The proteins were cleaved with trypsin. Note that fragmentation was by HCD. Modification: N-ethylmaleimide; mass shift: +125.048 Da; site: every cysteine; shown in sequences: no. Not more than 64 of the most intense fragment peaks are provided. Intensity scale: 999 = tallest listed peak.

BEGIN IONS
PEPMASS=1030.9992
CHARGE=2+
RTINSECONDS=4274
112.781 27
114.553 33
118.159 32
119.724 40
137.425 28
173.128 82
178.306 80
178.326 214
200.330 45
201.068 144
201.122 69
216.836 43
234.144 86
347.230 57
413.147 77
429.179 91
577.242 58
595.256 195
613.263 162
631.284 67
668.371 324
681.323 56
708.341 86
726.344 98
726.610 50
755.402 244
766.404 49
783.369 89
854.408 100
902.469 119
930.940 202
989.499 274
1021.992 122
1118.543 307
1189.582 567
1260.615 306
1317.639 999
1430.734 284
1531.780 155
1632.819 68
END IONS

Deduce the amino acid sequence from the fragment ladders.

Since the precursor at m/z 1030.9992 has charge 2+, its neutral mass is 2059.984 Da.

y-ion ladder, read starting at the C-terminus, from H2O plus a proton (19.018):
y2 234.144: +215.126 = a gap that could be K + S
y3 347.230: +113.086 = L/I
y ion 668.371: +321.141 = a gap (residues unknown)
y ion 755.402: +87.031 = S
y ion 902.469: +147.067 = F
y ion 989.499: +87.030 = S
y ion 1118.543: +129.044 = E
y ion 1189.582: +71.039 = A
y ion 1260.615: +71.033 = A
y ion 1317.639: +57.024 = G
y ion 1430.734: +113.095 = L/I
y ion 1531.780: +101.046 = T
y ion 1632.819: +101.039 = T
From the final y ion to the full peptide (MH+): 428.17 = a gap (residues unknown)

From the N-terminus, the b series, with one proton (1.007) as its origin:
b2 201.122: +200.115 = a gap that could be L/I + S, or T + V
b3 429.179: +228.057 = C(+125.05)

Sequence with mass gaps: [gap 200.115]CTTLGAAESFS[gap 321.141]L[gap 215.126]. Leu and Ile weigh the same, so both are written L.

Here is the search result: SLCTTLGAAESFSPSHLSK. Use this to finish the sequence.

200.115 Da is SL, whose residues add up to 200.116.
321.141 Da is PSH, whose residues add up to 321.144.
215.126 Da is SK, whose residues add up to 215.127.
Calculated mass 2059.988 Da; observed 2059.984 Da.

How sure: near certain
Ions assigned: 1317.639 [y(13)], 1189.582 [y(11)], 668.371 [y(6)], 1118.543 [y(10)], 1260.615 [y(12)], 1430.734 [y(14)], 989.499 [y(9)], 755.402 [y(7)], 930.940 [y(17) 2+], 613.263 [b(5)-H2O], 1531.780 [y(15)], 1021.992 [prec-H2O 2+], 902.469 [y(8)], 854.408 [b(8)-H2O], 726.344 [b(6)-H2O], 429.179 [b(3)], 783.369 [b(7)-H2O], 234.144 [y(2)], 173.128 [a(2)], 201.122 [b(2)], 1632.819 [y(16)], 347.230 [y(3)]